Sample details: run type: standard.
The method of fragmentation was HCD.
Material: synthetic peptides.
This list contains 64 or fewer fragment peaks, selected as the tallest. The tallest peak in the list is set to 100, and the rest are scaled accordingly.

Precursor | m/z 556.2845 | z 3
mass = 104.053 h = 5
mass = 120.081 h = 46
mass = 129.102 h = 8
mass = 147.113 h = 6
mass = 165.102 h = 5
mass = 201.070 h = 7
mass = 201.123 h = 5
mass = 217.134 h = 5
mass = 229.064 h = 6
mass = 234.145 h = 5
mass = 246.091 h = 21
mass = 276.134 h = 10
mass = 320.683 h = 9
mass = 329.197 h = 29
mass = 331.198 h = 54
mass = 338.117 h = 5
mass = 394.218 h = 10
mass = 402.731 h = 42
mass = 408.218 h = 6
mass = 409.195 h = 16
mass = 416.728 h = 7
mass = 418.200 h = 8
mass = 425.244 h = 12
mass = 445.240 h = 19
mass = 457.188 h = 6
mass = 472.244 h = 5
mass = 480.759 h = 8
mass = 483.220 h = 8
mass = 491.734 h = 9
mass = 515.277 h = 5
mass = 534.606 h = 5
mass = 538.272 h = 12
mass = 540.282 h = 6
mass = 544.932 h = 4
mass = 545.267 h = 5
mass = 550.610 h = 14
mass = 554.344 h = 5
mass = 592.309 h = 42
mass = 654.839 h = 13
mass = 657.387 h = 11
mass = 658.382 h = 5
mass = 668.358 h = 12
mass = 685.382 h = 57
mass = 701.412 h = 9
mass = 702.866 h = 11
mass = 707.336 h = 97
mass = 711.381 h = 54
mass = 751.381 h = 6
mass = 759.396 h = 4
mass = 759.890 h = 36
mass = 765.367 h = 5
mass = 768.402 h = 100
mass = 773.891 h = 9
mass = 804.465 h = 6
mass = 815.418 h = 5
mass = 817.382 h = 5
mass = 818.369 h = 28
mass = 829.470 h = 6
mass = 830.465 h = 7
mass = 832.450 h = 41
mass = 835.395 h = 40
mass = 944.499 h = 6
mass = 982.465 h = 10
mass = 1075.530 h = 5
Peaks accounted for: 104.053: imm(M) | 120.081: imm(F) | 129.102: y1-H2O | 147.113: y1 | 229.064: b2-NH3 | 234.145: y2 | 246.091: b2 | 276.134: internal FQ | 331.198: y3 | 408.218: b7-NH3²⁺ | 409.195: y7-H2O²⁺ | 416.728: b7²⁺ | 418.200: y7²⁺ | 445.240: y4 | 472.244: b8-NH3²⁺ | 480.759: b8²⁺ | 483.220: y8-NH3²⁺ | 491.734: y8²⁺ | 515.277: b4 | 538.272: b9²⁺ | 550.610: precursor-NH3³⁺ | 592.309: y5 | 654.839: y11²⁺ | 657.387: a6 | 668.358: b6-NH3 | 685.382: b6 | 702.866: y12-NH3²⁺ | 707.336: y6 | 711.381: y12²⁺ | 759.396: y13-H2O²⁺ | 759.890: y13-NH3²⁺ | 768.402: y13²⁺ | 815.418: b7-NH3 | 817.382: y7-H2O | 818.369: y7-NH3 | 832.450: b7 | 835.395: y7 | 982.465: y8 | 1075.530: b9
Likeliest peptide: MNLRGLFQDFNPSK (prob. 99%)
Molecular formula: C74H115N21O21S | Monoisotopic mass: 1665.8297 Da | Mass error: +1.2 ppm | Share of listed intensity explained: 80% | Neutral mass: 1665.832 Da | Stretches of unproven order: G5-L6